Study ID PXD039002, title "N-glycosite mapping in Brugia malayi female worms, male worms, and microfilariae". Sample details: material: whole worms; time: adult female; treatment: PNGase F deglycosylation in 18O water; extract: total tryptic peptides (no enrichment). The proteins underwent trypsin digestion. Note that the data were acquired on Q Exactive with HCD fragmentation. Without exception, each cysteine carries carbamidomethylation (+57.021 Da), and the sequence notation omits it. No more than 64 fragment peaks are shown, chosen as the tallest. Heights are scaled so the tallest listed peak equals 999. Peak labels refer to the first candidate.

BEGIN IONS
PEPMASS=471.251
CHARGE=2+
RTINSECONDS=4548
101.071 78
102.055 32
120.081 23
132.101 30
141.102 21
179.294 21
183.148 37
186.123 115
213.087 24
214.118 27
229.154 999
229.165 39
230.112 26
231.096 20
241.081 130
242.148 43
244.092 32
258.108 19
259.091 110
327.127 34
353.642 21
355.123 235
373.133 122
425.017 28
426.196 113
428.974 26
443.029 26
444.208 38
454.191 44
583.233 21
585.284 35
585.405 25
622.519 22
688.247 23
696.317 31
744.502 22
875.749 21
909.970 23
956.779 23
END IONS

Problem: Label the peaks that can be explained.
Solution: 132.101: y1; 229.154: y2; 259.091: b2; 373.133: b3; 585.284: b5; 241.081: b2-H2O; 355.123: b3-H2O; 454.191: b4-H2O; 696.317: b6-NH3; 102.055: a1; 231.096: a2; 186.123: internal-NV-CO; 214.118: internal-NV; 242.148: internal-LQ; 244.092: internal-EN; 101.071: Imm-Q

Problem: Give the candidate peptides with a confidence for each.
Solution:
#1 EENVLQPL (confidence 98%)

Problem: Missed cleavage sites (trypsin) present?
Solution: Missed cleavages: none.

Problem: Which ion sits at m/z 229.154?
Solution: At m/z 229.154: y2, corresponding to the last 2 residues (PL), charge 1+.